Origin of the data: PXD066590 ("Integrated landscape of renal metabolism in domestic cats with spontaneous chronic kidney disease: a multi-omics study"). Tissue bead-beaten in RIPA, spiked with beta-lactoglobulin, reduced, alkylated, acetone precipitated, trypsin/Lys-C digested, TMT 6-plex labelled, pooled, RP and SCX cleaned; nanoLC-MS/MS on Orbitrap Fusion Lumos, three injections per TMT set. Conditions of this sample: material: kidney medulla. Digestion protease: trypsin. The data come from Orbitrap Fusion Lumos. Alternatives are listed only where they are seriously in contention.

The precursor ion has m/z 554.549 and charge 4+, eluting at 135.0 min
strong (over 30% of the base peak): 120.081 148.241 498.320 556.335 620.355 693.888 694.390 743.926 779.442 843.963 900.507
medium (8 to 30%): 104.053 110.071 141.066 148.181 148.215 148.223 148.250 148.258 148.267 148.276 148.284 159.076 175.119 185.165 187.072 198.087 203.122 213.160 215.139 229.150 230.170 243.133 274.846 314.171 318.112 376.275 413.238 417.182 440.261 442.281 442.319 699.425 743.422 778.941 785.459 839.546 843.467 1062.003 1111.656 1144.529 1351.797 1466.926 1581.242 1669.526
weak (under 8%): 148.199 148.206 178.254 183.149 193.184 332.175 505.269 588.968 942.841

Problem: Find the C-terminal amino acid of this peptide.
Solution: Residue: arginine (R).

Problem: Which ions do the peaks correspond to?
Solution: immonium M (104.053), immonium H (110.071), immonium F (120.081), a2 (159.076), y1 (175.119), b2 (187.072), intact tag (230.170), int. IEA (314.171), b3 (318.112), int. VIEA (413.238), b4 (417.182), y6(2+) (498.320), y8(2+) (620.355), y9(2+) (693.888), y9(2+)+i (694.390), y10(2+) (743.422), y11(2+) (778.941), y12(2+) (843.467)

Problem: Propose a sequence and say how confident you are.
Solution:
1. ADMVIEAVFEDLNVK(+229.16)HR (99%)

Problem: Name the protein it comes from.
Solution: enoyl-CoA hydratase (HADHA, A0ABI7XMS2), residues 441 to 457.

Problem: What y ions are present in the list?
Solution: y1, y6, y8, y9, y10, y11 and y12.